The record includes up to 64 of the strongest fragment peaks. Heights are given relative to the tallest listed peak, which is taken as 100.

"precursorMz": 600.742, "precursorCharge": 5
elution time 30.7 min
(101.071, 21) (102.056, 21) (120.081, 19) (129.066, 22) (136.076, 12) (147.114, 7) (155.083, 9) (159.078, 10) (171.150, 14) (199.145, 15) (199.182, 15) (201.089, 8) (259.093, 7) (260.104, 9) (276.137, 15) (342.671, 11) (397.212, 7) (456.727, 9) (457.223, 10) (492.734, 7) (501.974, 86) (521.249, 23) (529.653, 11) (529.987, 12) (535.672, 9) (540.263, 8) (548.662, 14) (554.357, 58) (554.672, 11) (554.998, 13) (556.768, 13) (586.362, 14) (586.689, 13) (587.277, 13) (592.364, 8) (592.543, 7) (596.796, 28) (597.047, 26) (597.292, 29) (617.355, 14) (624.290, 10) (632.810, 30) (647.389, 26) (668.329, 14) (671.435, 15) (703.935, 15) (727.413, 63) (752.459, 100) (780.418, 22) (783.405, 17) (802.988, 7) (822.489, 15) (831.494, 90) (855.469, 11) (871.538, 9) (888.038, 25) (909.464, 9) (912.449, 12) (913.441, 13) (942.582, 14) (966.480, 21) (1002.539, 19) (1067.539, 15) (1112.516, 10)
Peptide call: GAAGDKSPVEEALIGTPIADPKRPVEILR 0.99
Mods: none; Chemical formula: C132H223N37O42; Monoisotopic mass: 2998.6451 Da; Cleavages seen: 14 of 28; Precursor neutral mass: 2998.674 Da
Peak labels: [(752.459, "y13 2+"), (831.494, "y15 2+"), (501.974, "y13 3+"), (554.357, "y9 2+"), (647.389, "y11 2+"), (888.038, "y16 2+"), (521.249, "b11 2+"), (129.066, "b2"), (102.056, "imm. E"), (101.071, "a2"), (783.405, "b9"), (822.489, "y15-H2O 2+"), (703.935, "y12 2+"), (587.277, "b7"), (556.768, "b12 2+"), (912.449, "b10"), (342.671, "b8 2+"), (159.078, "int GT"), (456.727, "b10 2+"), (201.089, "int EA"), (592.364, "y16 3+"), (259.093, "int EE"), (802.988, "y14 2+"), (397.212, "int PIAD")]
Apparently also in the isolation window: VRDGKDGFGFNAATGEYEDLIK/4 at m/z 601.30, with y1 147.114, y5 617.355, y6 780.418, y7 909.464, y8 966.480, y9 1067.539

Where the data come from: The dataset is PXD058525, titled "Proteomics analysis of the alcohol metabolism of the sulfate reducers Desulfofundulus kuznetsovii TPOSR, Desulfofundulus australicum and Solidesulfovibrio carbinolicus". Sample details: material: cells; genotype: wild type; treatment: electron donor: methanol; dose: 20 mM; medium: sulfate basal medium with cobalt and vitamin B12; time: mid-exponential phase. Cleavage enzyme: trypsin. The measurements used Orbitrap Exploris 480 as the mass spectrometer and HCD for fragmentation.